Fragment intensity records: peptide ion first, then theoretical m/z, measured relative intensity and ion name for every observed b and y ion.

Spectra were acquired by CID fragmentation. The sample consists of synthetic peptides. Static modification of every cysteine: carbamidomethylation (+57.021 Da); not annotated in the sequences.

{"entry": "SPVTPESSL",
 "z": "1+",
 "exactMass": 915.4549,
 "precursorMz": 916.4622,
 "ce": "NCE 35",
 "mz_array": [284.160,306.166,385.208,435.209,482.261,532.261,611.304,633.309,698.336,732.377,785.368,829.430],
 "intensity_array": [1,1,7,1,1,100,9,39,11,2,14,2],
 "label": ["b3","y3","b4","y4","b5","y5","b6","y6","b7","y7","b8","y8"]}

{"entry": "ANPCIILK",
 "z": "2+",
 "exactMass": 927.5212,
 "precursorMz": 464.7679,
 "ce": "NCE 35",
 "mz_array": [147.113,186.087,243.686,260.197,283.140,372.228,373.281,429.249,443.171,486.365,556.255,646.396,669.339,743.448,782.423,857.491],
 "intensity_array": [2,27,1,3,1,84,3,3,1,1,1,1,2,100,2,1],
 "label": ["y1","b2","y4(2+)","y2","b3","y6(2+)","y3","y7(2+)","b4","y4","b5","y5","b6","y6","b7","y7"]}

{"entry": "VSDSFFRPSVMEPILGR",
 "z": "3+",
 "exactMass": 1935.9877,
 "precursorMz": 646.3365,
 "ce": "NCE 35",
 "mz_array": [187.108,229.658,232.140,278.184,302.135,342.706,345.224,389.167,408.226,420.206,458.309,468.732,501.276,512.248,536.235,549.802,555.361,561.783,627.853,683.304,684.404,691.824,701.387,740.350,774.921,796.893,815.444,818.437,839.405,853.435,881.945,914.513,936.457,1001.545,1023.489,1098.598,1122.558,1253.598,1254.699,1382.641],
 "intensity_array": [2,1,3,15,3,1,5,7,3,3,6,1,1,3,14,21,83,21,45,20,22,88,100,6,47,4,16,45,14,6,1,2,1,1,2,4,8,4,1,6],
 "label": ["b2","y4(2+)","y2","y5(2+)","b3","y6(2+)","y3","b4","y7(2+)","b7(2+)","y4","b8(2+)","y9(2+)","b9(2+)","b5","y10(2+)","y5","b10(2+)","y11(2+)","b6","y6","b12(2+)","y12(2+)","b13(2+)","y13(2+)","b14(2+)","y7","y14(2+)","b7","b15(2+)","b16(2+)","y8","b8","y9","b9","y10","b10","b11","y11","b12"]}

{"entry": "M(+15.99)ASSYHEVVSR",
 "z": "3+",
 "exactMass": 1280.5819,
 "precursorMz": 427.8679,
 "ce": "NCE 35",
 "mz_array": [131.579,175.119,181.113,219.080,262.151,295.169,306.112,347.137,361.219,363.698,411.658,445.230,460.288,461.192,488.746,510.726,532.262,554.242,556.207,567.781,589.330,693.266,726.389,822.309,889.453],
 "intensity_array": [1,2,1,13,5,1,2,8,12,5,7,10,8,4,17,1,100,1,1,31,10,1,1,1,1],
 "label": ["y2(2+)","y1","y3(2+)","b2","y2","y5(2+)","b3","b6(2+)","y3","y6(2+)","b7(2+)","y7(2+)","y4","b8(2+)","y8(2+)","b9(2+)","y9(2+)","b10(2+)","b5","y10(2+)","y5","b6","y6","b7","y7"]}

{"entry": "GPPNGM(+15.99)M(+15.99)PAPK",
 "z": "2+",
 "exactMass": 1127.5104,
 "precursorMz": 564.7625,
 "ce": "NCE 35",
 "mz_array": [244.166,252.134,315.203,366.177,382.177,412.255,423.199,487.725,536.252,559.291,570.234,706.326,717.269,763.348,814.322,877.391,885.359,974.443,982.412],
 "intensity_array": [15,4,1,9,1,18,1,74,17,15,1,5,11,20,2,17,22,100,3],
 "label": ["y2","b3","y3","b4","y7(2+)","y4","b5","y9(2+)","y10(2+)","y5","b6","y6","b7","y7","b8","y8","b9","y9","b10"]}

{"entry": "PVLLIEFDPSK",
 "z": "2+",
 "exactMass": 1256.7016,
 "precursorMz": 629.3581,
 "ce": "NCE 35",
 "mz_array": [197.128,234.145,310.213,331.198,418.213,423.297,446.225,474.755,531.297,536.381,580.832,593.293,665.423,722.336,812.492,835.420,927.519,948.504,1024.571,1061.588,1111.603,1160.656],
 "intensity_array": [22,3,49,53,1,53,20,1,2,38,1,30,20,75,14,100,55,56,1,90,3,3],
 "label": ["b2","y2","b3","y3","y7(2+)","b4","y4","y8(2+)","y9(2+)","b5","y10(2+)","y5","b6","y6","b7","y7","b8","y8","b9","y9","b10","y10"]}